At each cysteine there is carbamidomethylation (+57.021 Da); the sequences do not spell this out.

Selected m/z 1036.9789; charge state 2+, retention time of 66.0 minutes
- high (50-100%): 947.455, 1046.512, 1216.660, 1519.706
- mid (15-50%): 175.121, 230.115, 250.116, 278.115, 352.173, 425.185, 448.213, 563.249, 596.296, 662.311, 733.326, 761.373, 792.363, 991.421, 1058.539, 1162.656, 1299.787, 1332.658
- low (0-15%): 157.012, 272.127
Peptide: NYFESTDGLVWVVDSADR
Match confidence: very high
Mods: none | Formula: C92H133N23O32 | Matched intensity: 47% | Organism: Drosophila melanogaster | Neutral mass: 2071.943 Da | Order not shown by the fragments: N1-Y2, E4-L9, S15-D17
Fragment assignments: 175.12 is y1 +R, 448.21 is y4 +SAD, 563.25 is y5 +D, 662.31 is y6 +V, 761.37 is y7 +V, 947.46 is y8 +W, 1046.51 is y9 +V, 278.12 is b2 +NY, 425.19 is b3 +F, 250.12 is a2

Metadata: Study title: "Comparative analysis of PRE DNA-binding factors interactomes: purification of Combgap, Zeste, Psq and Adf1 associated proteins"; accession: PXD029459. Sampled organism(s): Drosophila melanogaster. Recorded for this sample: strain: S2 cells; material: nuclear extract; extract: immunoprecipitation eluate. Proteolysis was carried out with trypsin. Acquired on Orbitrap Fusion Lumos.